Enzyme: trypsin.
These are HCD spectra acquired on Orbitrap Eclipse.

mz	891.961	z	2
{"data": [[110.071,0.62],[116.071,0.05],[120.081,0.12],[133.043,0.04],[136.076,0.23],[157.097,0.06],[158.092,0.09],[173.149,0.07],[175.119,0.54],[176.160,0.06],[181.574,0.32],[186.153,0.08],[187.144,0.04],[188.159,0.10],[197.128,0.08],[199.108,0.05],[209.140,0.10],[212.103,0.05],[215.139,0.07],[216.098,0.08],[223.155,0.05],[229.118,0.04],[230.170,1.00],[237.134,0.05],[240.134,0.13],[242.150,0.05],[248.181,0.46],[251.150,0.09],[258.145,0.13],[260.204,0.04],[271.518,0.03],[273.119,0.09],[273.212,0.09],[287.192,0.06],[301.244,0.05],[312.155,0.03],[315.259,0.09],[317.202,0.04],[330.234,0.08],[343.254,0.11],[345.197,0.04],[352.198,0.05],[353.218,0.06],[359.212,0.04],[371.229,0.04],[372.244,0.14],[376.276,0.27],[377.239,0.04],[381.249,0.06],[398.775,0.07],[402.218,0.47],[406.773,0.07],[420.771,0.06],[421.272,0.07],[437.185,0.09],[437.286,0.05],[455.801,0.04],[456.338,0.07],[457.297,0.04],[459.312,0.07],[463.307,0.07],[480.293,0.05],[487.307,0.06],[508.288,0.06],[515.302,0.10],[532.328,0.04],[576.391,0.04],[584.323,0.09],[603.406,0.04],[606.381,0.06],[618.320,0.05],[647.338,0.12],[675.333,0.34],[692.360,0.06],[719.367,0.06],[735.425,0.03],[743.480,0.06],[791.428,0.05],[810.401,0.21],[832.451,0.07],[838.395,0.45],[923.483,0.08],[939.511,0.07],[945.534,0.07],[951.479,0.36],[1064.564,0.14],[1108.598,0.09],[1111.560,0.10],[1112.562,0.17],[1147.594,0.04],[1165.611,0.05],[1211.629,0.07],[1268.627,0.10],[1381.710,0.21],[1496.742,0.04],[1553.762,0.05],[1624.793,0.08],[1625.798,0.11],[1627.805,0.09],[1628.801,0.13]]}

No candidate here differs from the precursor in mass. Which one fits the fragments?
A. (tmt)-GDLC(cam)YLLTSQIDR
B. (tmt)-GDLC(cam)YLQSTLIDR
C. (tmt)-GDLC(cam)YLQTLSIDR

A
Compare the matched b and y ions: 17 for A, 13 for B and 13 for C.

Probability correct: 99%
Peak annotations: 133.043 [C(cam) immonium]; 136.076 [Y immonium]; 158.092 [y1-NH3]; 175.119 [y1]; 230.170 [cleaved tag]; 273.119 [y2-NH3]; 287.192 [b1]; 402.218 [b2]; 437.185 [internal LC(cam)Y]; 487.307 [a3]; 515.302 [b3]; 618.320 [y5]; 647.338 [a4]; 675.333 [b4]; 719.367 [y6]; 810.401 [a5]; 832.451 [y7]; 838.395 [b5]; 923.483 [a6]; 945.534 [y8]; 951.479 [b6]; 1064.564 [b7]; 1108.598 [y9]; 1147.594 [b8-H2O]; 1165.611 [b8]; 1268.627 [y10]; 1381.710 [y11]; 1496.742 [y12]